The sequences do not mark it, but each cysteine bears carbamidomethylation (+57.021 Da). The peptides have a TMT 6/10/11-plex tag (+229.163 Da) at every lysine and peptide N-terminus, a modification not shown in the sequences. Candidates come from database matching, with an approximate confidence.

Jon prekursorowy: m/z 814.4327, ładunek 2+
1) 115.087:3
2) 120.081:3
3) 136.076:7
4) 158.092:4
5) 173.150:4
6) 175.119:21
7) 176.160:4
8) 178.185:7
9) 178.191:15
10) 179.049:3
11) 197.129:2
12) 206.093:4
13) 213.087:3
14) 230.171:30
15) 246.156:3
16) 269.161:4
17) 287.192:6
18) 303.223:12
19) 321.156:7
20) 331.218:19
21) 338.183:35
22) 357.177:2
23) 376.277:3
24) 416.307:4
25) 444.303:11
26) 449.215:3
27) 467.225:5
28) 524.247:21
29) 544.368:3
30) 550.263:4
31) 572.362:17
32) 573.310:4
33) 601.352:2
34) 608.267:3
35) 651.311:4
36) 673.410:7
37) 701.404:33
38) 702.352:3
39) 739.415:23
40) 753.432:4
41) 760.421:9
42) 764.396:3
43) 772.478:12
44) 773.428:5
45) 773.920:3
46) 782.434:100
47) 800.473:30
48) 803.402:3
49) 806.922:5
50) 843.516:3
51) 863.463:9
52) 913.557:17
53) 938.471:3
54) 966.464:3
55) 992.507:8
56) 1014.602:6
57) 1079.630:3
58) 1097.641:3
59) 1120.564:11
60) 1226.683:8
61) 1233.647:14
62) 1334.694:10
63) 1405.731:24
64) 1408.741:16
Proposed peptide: TLQEVLTM[Oxidation]EYR (99%)
Mods: oxidation on M8
Molecular formula: C68[13C]4H119N16[15N]O23S
Precursor mass error: +1.1 ppm
Explained intensity: 68%
Bond coverage: 10 of 10
Protein match: 3-hydroxyisobutyryl-CoA hydrolase, mitochondrial (HIBCH, Q6NVY1)
Residues: 321-331
Protein's organism: Homo sapiens
Order not shown by the fragments: none
Fragment matches:
1) 115.087:3 = n/a
2) 120.081:3 = n/a
3) 136.076:7 = imm. Y
4) 158.092:4 = y(1)-17
5) 173.150:4 = n/a
6) 175.119:21 = y(1)
7) 176.160:4 = n/a
8) 178.185:7 = n/a
9) 178.191:15 = n/a
10) 179.049:3 = n/a
11) 197.129:2 = n/a
12) 206.093:4 = n/a
13) 213.087:3 = n/a
14) 230.171:30 = intact tag
15) 246.156:3 = n/a
16) 269.161:4 = n/a
17) 287.192:6 = n/a
18) 303.223:12 = a(1)
19) 321.156:7 = y(2)-17
20) 331.218:19 = b(1)
21) 338.183:35 = y(2)
22) 357.177:2 = internal-QEV
23) 376.277:3 = n/a
24) 416.307:4 = a(2)
25) 444.303:11 = b(2)
26) 449.215:3 = y(3)-18
27) 467.225:5 = y(3)
28) 524.247:21 = n/a
29) 544.368:3 = a(3)
30) 550.263:4 = y(4)-64
31) 572.362:17 = b(3)
32) 573.310:4 = n/a
33) 601.352:2 = n/a
34) 608.267:3 = n/a
35) 651.311:4 = y(5)-64
36) 673.410:7 = a(4)
37) 701.404:33 = b(4)
38) 702.352:3 = n/a
39) 739.415:23 = n/a
40) 753.432:4 = n/a
41) 760.421:9 = n/a
42) 764.396:3 = y(6)-64
43) 772.478:12 = a(5)
44) 773.428:5 = n/a
45) 773.920:3 = n/a
46) 782.434:100 = prec-64^2
47) 800.473:30 = b(5)
48) 803.402:3 = n/a
49) 806.922:5 = n/a
50) 843.516:3 = n/a
51) 863.463:9 = y(7)-64
52) 913.557:17 = b(6)
53) 938.471:3 = n/a
54) 966.464:3 = n/a
55) 992.507:8 = y(8)-64
56) 1014.602:6 = b(7)
57) 1079.630:3 = n/a
58) 1097.641:3 = b(8)-64
59) 1120.564:11 = y(9)-64
60) 1226.683:8 = b(9)-64
61) 1233.647:14 = y(10)-64
62) 1334.694:10 = n/a
63) 1405.731:24 = n/a
64) 1408.741:16 = n/a

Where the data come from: Biological source: Homo sapiens. The study examines how exposure to conventional glucose-based peritoneal dialysis fluid changes the proteome of peritoneal vascular endothelium. Omental arterioles were micro-dissected from biopsies of children on peritoneal dialysis and of age-matched controls with normal renal function, then compared by TMT multiplexed proteomics; a parallel in vitro endothelial cell model tested dialysis fluid with and without alanyl-glutamine. Digest: trypsin. The instrument in this experiment was Q Exactive; ions were fragmented by HCD.